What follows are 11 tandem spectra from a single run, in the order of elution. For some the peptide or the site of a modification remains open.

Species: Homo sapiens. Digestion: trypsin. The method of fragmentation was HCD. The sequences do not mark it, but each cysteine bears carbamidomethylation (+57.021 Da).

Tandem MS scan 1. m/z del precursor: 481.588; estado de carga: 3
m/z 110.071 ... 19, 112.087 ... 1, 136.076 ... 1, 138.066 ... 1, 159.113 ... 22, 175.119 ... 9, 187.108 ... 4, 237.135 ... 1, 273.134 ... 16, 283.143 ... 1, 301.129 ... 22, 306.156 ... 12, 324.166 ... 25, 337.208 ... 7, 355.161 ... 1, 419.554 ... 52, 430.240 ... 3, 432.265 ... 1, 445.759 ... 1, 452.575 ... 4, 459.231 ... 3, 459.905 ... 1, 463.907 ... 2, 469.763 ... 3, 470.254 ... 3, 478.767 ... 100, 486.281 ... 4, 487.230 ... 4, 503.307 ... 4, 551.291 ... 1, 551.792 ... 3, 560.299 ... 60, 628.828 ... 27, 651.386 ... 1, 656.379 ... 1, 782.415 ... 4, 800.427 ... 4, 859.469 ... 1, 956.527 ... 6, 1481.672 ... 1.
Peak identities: immonium H at 110.071; immonium R-NH3 at 112.087; immonium Y at 136.076; a2 at 159.113; y1 at 175.119; b2 at 187.108; int(VH) at 237.135; int(HY-CO) at 273.134; int(HY) at 301.129; b3-H2O at 306.156; b3 at 324.166; y6++ at 337.208; int(PGEA) at 355.161; y11+++ at 419.554; y8++ at 430.240; y3 at 432.265; y12+++ at 452.575; a4 at 459.231; y9-H2O++ at 469.763; y9-NH3++ at 470.254; y9++ at 478.767; y4-NH3 at 486.281; b4 at 487.230; y4 at 503.307; y10-H2O++ at 551.291; y10++ at 560.299; y11++ at 628.828; y6-NH3 at 656.379; y8 at 859.469; y9 at 956.527
Proposed sequence: SVHYPGEAVATRR - secure, 99%
Backbone bonds with an ion: 9 of 12

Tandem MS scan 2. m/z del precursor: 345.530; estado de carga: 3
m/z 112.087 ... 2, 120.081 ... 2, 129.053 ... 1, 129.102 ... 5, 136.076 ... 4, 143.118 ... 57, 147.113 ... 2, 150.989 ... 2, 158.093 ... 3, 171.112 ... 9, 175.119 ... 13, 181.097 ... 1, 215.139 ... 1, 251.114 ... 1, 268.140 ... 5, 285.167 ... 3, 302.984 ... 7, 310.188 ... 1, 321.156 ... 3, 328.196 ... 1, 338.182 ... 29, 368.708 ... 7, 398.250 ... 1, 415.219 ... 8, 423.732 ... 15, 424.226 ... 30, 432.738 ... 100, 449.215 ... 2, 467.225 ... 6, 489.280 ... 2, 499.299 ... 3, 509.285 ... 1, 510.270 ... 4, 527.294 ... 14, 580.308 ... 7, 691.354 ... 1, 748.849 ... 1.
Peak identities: immonium R-NH3 at 112.087; immonium Y at 136.076; a2 at 143.118; y1-NH3 at 158.093; b2 at 171.112; y1 at 175.119; int(QR) at 285.167; y2-NH3 at 321.156; y2 at 338.182; y5++ at 368.708; int(LQR) at 398.250; y6-H2O++ at 423.732; y6-NH3++ at 424.226; y6++ at 432.738; y3-H2O at 449.215; y3 at 467.225; y7++ at 489.280; int(QRLE) at 527.294; y4 at 580.308
Proposed sequence: GLQRLEYR - secure, 99%
Backbone bonds with an ion: 7 of 7

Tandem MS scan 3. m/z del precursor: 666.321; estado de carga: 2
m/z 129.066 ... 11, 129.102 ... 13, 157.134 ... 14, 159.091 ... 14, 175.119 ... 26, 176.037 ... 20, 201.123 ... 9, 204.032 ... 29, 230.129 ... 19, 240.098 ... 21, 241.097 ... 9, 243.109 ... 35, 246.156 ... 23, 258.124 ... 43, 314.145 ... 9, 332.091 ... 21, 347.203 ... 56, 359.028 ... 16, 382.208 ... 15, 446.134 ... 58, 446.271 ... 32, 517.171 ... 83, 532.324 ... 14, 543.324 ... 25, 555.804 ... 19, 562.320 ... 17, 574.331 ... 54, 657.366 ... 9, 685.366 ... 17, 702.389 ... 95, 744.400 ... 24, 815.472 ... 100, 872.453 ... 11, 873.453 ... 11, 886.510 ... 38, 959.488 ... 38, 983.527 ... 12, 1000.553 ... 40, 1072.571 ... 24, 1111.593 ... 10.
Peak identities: y1 at 175.119; int(VT) at 201.123; int(QN) at 243.109; y2 at 246.156; int(QNA) at 314.145; y3 at 347.203; y4 at 446.271; y10-H2O++ at 555.804; y5 at 574.331; y6-NH3 at 685.366; y6 at 702.389; y7 at 815.472; y8 at 886.510; y9-NH3 at 983.527; y9 at 1000.553; y10-NH3 at 1111.593
Proposed sequence: (+43.01)-CQNALQQVTAR - probable, 90%
Backbone bonds with an ion: 9 of 10

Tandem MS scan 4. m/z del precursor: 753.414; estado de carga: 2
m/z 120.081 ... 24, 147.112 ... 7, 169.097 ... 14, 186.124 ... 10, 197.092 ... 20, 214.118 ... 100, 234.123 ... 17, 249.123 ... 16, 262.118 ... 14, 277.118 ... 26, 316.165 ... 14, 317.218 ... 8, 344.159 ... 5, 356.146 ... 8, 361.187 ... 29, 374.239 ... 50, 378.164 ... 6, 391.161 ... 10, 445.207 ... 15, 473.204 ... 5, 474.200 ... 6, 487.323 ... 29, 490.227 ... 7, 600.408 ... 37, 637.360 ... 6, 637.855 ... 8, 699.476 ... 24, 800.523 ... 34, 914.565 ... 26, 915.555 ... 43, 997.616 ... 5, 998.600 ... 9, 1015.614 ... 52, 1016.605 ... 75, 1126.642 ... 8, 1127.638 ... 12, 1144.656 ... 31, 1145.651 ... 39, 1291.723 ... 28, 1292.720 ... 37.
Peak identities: immonium F at 120.081; y1 at 147.112; a2 at 186.124; b2-NH3 at 197.092; b2 at 214.118; int(NF-CO) at 234.123; int(FE-CO) at 249.123; int(NF) at 262.118; int(FE) at 277.118; y3 at 317.218; b3-NH3 at 344.159; b3 at 361.187; y4 at 374.239; int(FET) at 378.164; int(NFE) at 391.161; b4-NH3 at 473.204; y5 at 487.323; b4 at 490.227; y6 at 600.408; y12-H2O++ at 637.855; y7 at 699.476; y8 at 800.523; y9 at 915.555; y10 at 1016.605; y11-H2O at 1127.638; y11 at 1145.651; y12 at 1292.720
Proposed sequence: VNFETN(+0.98)TVLLGGLK - favoured, 65% or VNFETNTVLLGGLK as its M+1 isotope - outside chance, 35%
A deamidated peptide is hard to tell from a heavier isotope of the unmodified one.

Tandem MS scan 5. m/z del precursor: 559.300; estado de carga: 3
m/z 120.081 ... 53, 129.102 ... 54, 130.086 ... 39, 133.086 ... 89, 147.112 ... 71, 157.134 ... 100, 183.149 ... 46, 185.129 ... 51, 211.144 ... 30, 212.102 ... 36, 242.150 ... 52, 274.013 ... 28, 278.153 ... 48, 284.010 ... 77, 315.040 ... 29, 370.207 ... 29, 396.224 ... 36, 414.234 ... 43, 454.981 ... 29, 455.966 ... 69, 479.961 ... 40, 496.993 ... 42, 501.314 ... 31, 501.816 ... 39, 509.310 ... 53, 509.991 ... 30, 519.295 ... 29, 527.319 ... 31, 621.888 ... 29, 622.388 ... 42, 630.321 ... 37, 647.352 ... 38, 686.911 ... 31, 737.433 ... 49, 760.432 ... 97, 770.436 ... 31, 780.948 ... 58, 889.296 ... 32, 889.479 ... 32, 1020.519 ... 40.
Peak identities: y1-H2O at 129.102; y1-NH3 at 130.086; y1 at 147.112; a2 at 157.134; b2 at 185.129; int(IQ) at 242.150; y2 at 278.153; int(LQQ) at 370.207; b4-H2O at 396.224; b4 at 414.234; b5-H2O at 509.310; y4 at 519.295; b5 at 527.319; y5-NH3 at 630.321; y5 at 647.352; y6 at 760.432; y7 at 889.479; y8 at 1020.519
Proposed sequence: AIQTLQMELQQIMK as its M+1 isotope - probable, 85% or something unlisted - outside chance, 15%
Backbone bonds with an ion: 10 of 13

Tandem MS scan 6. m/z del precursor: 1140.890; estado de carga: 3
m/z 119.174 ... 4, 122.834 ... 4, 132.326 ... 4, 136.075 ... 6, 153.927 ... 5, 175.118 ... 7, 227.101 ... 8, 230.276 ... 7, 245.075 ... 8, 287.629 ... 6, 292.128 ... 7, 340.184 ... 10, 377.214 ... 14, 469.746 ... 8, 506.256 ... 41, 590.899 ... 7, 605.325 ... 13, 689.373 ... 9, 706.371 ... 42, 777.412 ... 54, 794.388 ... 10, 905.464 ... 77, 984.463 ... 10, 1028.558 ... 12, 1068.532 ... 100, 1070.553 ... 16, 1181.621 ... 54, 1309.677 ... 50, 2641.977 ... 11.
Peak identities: immonium Y at 136.075; y1 at 175.118; int(PE) at 227.101; int(DE) at 245.075; int(YQ) at 292.128; int(PEI) at 340.184; y3 at 377.214; y4 at 506.256; y5 at 605.325; y6 at 706.371; y7 at 777.412; y8 at 905.464; y9 at 1068.532; y10 at 1181.621; y12 at 1309.677
Proposed sequence: SSVPEIPHAN(+0.98)GLVSVDEESYGALYQATVETTR - uncertain, 50% or SSVPEIPHANGLVSVDEESYGALYQATVETTR as its M+1 isotope - uncertain, 40%
A deamidated peptide is hard to tell from a heavier isotope of the unmodified one.

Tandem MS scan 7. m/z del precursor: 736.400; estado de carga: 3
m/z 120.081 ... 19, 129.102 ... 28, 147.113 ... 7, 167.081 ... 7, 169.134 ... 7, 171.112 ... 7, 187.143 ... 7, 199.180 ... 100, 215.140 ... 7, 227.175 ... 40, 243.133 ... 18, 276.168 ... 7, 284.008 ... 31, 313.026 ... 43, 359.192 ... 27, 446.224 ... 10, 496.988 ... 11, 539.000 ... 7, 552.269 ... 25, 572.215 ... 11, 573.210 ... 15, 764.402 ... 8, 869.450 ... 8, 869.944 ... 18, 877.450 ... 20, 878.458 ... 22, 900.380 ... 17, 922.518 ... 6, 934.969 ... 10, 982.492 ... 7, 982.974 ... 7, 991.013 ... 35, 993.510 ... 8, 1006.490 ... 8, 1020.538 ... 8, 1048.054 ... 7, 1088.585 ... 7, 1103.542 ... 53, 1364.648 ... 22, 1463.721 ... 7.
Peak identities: immonium F at 120.081; y1-H2O at 129.102; y1 at 147.113; a2 at 199.180; int(IE-CO) at 215.140; b2 at 227.175; int(IE) at 243.133; int(FK) at 276.168; y3 at 359.192; y4 at 446.224; y10++ at 552.269; y15++ at 869.944; y8 at 877.450; y8 iso1 at 878.458; y17-NH3++ at 982.492; y17++ at 991.013; y9 at 1006.490; y10 at 1103.542; y12 at 1364.648; y13 at 1463.721
Proposed sequence: LIIEFKVNFPENGFLSPDK - secure, 99%
Backbone bonds with an ion: 10 of 18

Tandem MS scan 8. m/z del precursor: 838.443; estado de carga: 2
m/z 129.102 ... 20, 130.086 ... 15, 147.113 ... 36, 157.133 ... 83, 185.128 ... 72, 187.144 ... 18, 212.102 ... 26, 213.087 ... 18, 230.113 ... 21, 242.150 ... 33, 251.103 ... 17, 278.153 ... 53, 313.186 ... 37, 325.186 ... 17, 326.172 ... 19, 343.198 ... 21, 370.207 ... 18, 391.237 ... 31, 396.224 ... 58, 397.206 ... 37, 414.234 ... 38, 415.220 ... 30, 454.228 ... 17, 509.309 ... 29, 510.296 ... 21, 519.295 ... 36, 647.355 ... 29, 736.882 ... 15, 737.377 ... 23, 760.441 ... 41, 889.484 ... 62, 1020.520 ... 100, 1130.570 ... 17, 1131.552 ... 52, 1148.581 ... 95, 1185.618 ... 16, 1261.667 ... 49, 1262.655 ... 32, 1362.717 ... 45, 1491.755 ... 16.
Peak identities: y1-H2O at 129.102; y1-NH3 at 130.086; y1 at 147.113; a2 at 157.133; b2 at 185.128; int(QT-H2O) at 212.102; int(QT) at 230.113; int(IQ) at 242.150; y2 at 278.153; b3 at 313.186; int(IQT-H2O) at 325.186; int(IQT) at 343.198; int(LQQ) at 370.207; y3 at 391.237; b4-H2O at 396.224; b4-NH3 at 397.206; b4 at 414.234; b5-H2O at 509.309; b5-NH3 at 510.296; y4 at 519.295; y5 at 647.355; y12-H2O++ at 736.882; y12-NH3++ at 737.377; y6 at 760.441; y7 at 889.484; y8 at 1020.520; y9-H2O at 1130.570; y9-NH3 at 1131.552; y9 at 1148.581; y10 at 1261.667; y11 at 1362.717
Proposed sequence: AIQTLQMELQQIMK as its M+1 isotope - probable, 85% or AIQ(+0.98)TLQMELQQIMK - outside chance, 5%
A deamidated peptide is hard to tell from a heavier isotope of the unmodified one.
Backbone bonds with an ion: 12 of 13

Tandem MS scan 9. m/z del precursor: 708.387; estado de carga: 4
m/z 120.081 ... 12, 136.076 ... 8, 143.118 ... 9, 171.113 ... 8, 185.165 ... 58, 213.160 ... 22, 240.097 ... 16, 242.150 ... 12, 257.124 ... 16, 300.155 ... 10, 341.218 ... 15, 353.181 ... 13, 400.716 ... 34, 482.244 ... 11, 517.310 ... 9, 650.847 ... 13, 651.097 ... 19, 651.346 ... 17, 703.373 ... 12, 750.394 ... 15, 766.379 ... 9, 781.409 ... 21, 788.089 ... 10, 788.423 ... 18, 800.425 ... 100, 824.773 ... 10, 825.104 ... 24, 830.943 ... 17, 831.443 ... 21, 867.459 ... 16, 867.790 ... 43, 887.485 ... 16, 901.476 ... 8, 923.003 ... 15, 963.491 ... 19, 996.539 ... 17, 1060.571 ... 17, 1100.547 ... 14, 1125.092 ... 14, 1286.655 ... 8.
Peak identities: immonium F at 120.081; immonium Y at 136.076; int(AV-CO) at 143.118; int(AV) at 171.113; a2 at 185.165; b2 at 213.160; int(IQ) at 242.150; int(QQ) at 257.124; int(LEG) at 300.155; b3 at 341.218; y8++ at 400.716; y9++ at 482.244; y5 at 517.310; y7 at 703.373; y21+++ at 750.394; y14++ at 781.409; y22+++ at 788.089; y22+++ iso1 at 788.423; y8 at 800.425; y15++ at 830.943; y15++ iso1 at 831.443; y16++ at 887.485; y17++ at 923.003; y9 at 963.491; y18++ at 996.539; y20++ at 1060.571; y10 at 1100.547; y21++ at 1125.092; y12 at 1286.655
Proposed sequence: VIQQLEGAFALVFKSVHYPGEAVATR - secure, 99%
Backbone bonds with an ion: 16 of 25

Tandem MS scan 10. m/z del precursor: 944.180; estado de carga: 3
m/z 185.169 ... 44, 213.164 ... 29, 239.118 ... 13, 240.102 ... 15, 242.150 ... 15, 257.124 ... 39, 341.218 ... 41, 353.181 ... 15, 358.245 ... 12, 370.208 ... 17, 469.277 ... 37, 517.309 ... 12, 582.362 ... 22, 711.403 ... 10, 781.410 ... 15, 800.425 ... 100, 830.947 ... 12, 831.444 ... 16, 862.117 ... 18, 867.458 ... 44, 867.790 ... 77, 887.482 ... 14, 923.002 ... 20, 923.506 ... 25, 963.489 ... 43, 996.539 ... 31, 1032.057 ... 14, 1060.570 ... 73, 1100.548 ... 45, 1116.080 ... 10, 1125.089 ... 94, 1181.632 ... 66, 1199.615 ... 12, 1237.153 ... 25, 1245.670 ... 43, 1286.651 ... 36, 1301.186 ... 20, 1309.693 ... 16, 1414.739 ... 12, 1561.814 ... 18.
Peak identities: int(IQ) at 242.150; int(QQ) at 257.124; b3 at 341.218; int(IQQ) at 370.208; b4 at 469.277; y5 at 517.309; b5 at 582.362; b6 at 711.403; y14++ at 781.410; y8 at 800.425; y15++ at 830.947; y15++ iso1 at 831.444; y16++ at 887.482; y17++ at 923.002; y17++ iso1 at 923.506; y9 at 963.489; y18++ at 996.539; y19++ at 1032.057; y20++ at 1060.570; y10 at 1100.548; y21-H2O++ at 1116.080; y21++ at 1125.089; y22++ at 1181.632; y11 at 1199.615; y23-NH3++ at 1237.153; y23++ at 1245.670; y12 at 1286.651; y24-NH3++ at 1301.186; y24++ at 1309.693; y13 at 1414.739; y14 at 1561.814
Proposed sequence: VIQQLEGAFALVFKSVHYPGEAVATR - secure, 99%
Backbone bonds with an ion: 18 of 25

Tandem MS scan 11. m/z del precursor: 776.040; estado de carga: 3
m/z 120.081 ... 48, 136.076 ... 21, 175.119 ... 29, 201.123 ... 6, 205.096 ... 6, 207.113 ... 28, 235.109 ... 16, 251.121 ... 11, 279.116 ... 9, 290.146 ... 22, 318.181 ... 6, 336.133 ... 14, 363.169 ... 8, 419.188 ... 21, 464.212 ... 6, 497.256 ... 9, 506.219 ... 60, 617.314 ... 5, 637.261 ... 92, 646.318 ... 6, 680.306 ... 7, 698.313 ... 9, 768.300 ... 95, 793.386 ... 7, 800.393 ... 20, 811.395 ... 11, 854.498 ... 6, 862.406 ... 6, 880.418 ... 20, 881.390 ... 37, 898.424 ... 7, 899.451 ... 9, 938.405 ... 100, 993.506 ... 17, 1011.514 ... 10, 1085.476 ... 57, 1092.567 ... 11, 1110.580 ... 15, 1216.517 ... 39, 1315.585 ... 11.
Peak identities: immonium F at 120.081; immonium Y at 136.076; y1 at 175.119; int(IS) at 201.123; int(FG) at 205.096; a2 at 207.113; b2 at 235.109; int(MF-CO) at 251.121; int(MF) at 279.116; y2 at 290.146; int(FGL) at 318.181; int(SQF) at 363.169; y3 at 419.188; int(TSQF) at 464.212; y4 at 506.219; y5 at 637.261; b6-H2O at 680.306; b6 at 698.313; y6 at 768.300; b7-H2O at 793.386; b7 at 811.395; b8-H2O at 880.418; y7 at 881.390; b8 at 898.424; y8 at 938.405; b9-H2O at 993.506; b9 at 1011.514; y9 at 1085.476; b10-H2O at 1092.567; b10 at 1110.580; y10 at 1216.517; y11 at 1315.585
Proposed sequence: AYTSQFISLVMFGLMMSEDR - probable, 90%
Backbone bonds with an ion: 15 of 19